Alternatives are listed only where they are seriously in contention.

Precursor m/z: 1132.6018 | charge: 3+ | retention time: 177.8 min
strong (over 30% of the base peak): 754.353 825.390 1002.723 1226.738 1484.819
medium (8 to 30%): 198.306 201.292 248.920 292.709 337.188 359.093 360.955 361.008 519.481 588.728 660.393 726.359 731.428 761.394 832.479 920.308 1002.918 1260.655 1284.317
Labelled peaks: 825.390 b7 | 1226.738 y12 | 754.353 b6 | 1484.819 y15 | 731.428 y7 | 832.479 y8 | 660.393 y6 | 726.359 a6 | 1260.655 b12-H2O | 761.394 b7-CH4SO
Rank 1: HIM(ox)ENIAPLGSVYQAGTLSGNPLALTAGLETLK
Confidence: tentative
Could also be: -
Neutral mass: 3394.784 Da

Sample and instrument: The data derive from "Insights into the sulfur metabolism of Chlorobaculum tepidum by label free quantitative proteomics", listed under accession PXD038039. This sample is of Chlorobaculum tepidum TLS origin. Experimental condition: material: whole cell lysate; time: 20 hours post incubation. Digestion: trypsin. Which fragmentation method? HCD.